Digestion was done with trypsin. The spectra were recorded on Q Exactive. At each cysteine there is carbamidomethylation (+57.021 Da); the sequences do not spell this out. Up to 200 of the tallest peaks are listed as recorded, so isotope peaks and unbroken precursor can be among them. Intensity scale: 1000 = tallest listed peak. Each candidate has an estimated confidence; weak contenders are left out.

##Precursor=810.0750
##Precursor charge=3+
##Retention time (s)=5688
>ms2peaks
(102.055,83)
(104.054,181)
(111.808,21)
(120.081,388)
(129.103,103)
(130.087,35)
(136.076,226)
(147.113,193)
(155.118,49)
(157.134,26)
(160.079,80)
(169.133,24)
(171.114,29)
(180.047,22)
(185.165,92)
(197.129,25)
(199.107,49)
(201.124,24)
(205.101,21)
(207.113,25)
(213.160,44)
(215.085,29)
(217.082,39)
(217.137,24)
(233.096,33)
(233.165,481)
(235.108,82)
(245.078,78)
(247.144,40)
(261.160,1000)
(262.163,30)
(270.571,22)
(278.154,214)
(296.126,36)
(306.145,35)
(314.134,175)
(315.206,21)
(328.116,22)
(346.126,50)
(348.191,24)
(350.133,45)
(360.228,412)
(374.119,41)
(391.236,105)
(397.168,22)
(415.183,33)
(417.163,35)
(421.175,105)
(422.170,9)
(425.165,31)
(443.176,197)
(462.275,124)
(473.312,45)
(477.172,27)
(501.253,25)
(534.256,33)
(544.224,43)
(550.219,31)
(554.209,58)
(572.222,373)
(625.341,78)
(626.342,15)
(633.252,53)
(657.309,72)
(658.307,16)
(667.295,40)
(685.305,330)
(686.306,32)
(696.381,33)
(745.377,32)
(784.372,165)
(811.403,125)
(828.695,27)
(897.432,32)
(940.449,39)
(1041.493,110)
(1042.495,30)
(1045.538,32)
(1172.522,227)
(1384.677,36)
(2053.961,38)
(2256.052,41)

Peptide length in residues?
It has 21 residues.

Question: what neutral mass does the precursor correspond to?
2427.203 Da; that is (m/z − 1.00728) times 3.

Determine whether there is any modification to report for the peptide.
None.

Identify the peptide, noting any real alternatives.
IFVIPTDEELVMTEDAYALMK
Certainty: high
Other candidates: none

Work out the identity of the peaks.
147.113 is y1, 278.154 is y2, 391.236 is y3, 462.275 is y4, 625.341 is y5, 696.381 is y6, 940.449 is y8, 1041.493 is y9, 1172.522 is y10, 1384.677 is y12, 261.160 is b2, 360.228 is b3, 473.312 is b4, 129.103 is y1-H2O, 130.087 is y1-NH3, 233.165 is a2, 171.114 is internal PT-CO, 185.165 is internal VI-CO, 199.107 is internal PT, 205.101 is internal MT-CO, 207.113 is internal AY-CO, 213.160 is internal VI, 215.085 is internal MT-H2O, 217.082 is internal TD, 233.096 is internal MT, 235.108 is internal AY, 245.078 is internal DE, 247.144 is internal FV, 296.126 is internal PTD-H2O, 306.145 is internal AYA, 314.134 is internal PTD, 328.116 is internal TDE-H2O, 346.126 is internal TDE, 348.191 is internal YAL, 350.133 is internal DAY, 374.119 is internal DEE, 417.163 is internal TEDA, 421.175 is internal DAYA, 443.176 is internal PTDE, 572.222 is internal PTDEE, 685.305 is internal PTDEEL, 102.055 is E immonium, 104.054 is M immonium, 120.081 is F immonium, 136.076 is Y immonium, 262.163 is b2 M+1, 626.342 is y5 M+1, 686.306 is internal PTDEEL M+1, 1042.495 is y9 M+1